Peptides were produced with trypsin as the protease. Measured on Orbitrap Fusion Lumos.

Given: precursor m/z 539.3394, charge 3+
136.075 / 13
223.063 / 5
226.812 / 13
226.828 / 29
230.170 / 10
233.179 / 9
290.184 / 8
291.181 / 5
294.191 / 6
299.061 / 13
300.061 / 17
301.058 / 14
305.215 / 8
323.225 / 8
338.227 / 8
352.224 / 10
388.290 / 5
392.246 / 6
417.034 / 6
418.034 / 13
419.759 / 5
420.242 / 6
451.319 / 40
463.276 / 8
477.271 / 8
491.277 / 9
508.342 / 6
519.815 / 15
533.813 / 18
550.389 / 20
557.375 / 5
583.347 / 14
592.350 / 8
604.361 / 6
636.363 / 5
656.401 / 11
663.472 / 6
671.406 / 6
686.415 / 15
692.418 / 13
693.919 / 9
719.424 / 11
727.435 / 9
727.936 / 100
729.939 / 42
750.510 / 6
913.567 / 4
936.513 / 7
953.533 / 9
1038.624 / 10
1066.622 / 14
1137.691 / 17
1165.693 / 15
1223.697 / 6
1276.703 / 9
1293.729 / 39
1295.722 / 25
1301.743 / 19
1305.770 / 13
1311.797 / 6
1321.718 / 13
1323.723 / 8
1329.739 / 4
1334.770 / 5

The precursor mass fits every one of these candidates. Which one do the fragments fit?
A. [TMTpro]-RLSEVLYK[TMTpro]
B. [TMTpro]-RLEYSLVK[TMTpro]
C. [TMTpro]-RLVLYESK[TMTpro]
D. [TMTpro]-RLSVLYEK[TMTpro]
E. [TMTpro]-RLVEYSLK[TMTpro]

B; [TMTpro]-RLEYSLVK[TMTpro]. b and y ion matches: 3 for A, 12 for B, 3 for C, 3 for D and 3 for E.

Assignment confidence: very high
Marked peaks: 451.319 = y1, 550.389 = y2, 663.472 = y3, 750.510 = y4, 913.567 = y5, 352.224 = b3²⁺, 953.533 = b5, 477.271 = b5²⁺, 1066.622 = b6, 533.813 = b6²⁺, 1165.693 = b7, 583.347 = b7²⁺, 1137.691 = y7-H2O, 557.375 = b2-NH3, 686.415 = b3-NH3, 936.513 = b5-NH3, 1038.624 = a6, 136.075 = imm Y, 305.215 = whole tag